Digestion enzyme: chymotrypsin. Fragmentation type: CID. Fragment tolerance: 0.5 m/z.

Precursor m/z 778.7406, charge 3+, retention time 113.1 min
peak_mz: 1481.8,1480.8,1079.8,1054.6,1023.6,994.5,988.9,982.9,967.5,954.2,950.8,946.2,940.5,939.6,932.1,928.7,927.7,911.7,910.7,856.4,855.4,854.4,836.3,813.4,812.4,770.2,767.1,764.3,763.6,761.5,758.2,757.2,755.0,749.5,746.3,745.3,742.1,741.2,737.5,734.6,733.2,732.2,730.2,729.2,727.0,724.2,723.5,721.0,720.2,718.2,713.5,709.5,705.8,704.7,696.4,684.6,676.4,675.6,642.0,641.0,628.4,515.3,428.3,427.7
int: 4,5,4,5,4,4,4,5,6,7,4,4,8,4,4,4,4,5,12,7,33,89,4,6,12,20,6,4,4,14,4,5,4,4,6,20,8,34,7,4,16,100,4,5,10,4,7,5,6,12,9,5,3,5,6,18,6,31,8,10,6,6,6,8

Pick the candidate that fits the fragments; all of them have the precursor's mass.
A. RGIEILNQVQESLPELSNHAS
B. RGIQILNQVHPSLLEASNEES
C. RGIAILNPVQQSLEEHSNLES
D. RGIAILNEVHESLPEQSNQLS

Option A, RGIEILNQVQESLPELSNHAS. Matched b and y ions by option: 19 for A, 4 for B, 1 for C and 5 for D.

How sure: very high
Fragment ions:
732.2  b13-H2O++
854.4  y8
741.2  b13++
855.4  y8 M+1
675.6  b12-H2O++
770.2  y14++
684.6  b12++
910.7  b16++
641.0  b11++
954.2  b17++
967.5  y9
628.4  y6
515.3  y5
1054.6  y10
1480.8  b13
1023.6  b9
1481.8  b13 M+1
836.3  y8-H2O
1079.8  b19++